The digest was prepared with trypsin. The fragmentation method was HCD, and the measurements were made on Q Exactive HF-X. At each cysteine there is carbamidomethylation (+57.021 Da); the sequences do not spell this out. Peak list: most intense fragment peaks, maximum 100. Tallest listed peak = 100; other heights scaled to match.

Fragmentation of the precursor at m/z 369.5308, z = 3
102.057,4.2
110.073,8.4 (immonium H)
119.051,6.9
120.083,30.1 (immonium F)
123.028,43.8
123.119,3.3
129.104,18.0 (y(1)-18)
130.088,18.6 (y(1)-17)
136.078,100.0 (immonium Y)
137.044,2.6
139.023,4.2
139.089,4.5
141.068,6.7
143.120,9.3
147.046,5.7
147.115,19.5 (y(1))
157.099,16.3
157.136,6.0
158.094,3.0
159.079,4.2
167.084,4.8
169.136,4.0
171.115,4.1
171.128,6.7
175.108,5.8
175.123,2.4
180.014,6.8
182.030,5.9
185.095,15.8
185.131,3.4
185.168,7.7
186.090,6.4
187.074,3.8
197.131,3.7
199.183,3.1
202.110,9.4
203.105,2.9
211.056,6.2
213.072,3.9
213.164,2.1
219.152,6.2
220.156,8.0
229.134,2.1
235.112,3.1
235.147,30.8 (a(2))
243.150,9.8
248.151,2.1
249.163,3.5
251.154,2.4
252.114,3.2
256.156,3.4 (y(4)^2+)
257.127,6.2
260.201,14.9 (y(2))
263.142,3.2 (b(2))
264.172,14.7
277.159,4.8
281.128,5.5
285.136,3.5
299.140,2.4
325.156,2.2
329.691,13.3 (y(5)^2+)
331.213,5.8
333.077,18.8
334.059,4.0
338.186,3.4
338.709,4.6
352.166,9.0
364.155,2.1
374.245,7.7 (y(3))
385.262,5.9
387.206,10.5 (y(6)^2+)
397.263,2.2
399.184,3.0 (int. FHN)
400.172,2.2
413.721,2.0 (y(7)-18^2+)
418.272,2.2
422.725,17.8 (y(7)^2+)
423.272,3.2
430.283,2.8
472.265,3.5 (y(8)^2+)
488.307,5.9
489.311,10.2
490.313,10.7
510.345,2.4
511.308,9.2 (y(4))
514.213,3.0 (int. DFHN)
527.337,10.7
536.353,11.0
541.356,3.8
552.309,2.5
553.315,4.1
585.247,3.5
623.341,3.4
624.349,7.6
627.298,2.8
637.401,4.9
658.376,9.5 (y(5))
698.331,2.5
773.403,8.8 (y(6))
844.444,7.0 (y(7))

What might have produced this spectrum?
YVADFHNLK (almost certain, 99%)